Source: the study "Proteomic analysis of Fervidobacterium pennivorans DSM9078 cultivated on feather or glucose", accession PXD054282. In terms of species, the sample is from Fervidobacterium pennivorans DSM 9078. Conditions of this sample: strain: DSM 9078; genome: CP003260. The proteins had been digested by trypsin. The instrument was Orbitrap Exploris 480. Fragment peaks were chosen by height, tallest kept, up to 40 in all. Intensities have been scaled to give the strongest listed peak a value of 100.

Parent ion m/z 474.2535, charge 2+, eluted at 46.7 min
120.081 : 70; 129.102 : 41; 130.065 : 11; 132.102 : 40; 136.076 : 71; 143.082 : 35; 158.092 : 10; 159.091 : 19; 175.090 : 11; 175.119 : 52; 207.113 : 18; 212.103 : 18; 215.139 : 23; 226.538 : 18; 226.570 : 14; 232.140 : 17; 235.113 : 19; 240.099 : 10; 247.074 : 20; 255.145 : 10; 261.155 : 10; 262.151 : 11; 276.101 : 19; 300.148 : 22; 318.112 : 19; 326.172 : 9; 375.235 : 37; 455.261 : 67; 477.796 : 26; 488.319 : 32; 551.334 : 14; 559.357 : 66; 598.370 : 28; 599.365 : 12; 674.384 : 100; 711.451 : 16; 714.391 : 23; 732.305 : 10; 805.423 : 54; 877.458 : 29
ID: AAMDAIISR, probability 0.99
PTMs: none | Monoisotopic mass: 946.4906 Da | Precursor error: +1.9 ppm | Matched intensity: 37% | Cleavages seen: 7 of 8 | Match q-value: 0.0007 | Organism: Fervidobacterium pennivorans | Neutral mass: 946.492 Da
Matched peaks: 143.082 is b2, 158.092 is y1-NH3, 175.119 is y1, 262.151 is y2, 318.112 is int AMD, 375.235 is y3, 488.319 is y4, 559.357 is y5, 674.384 is y6, 805.423 is y7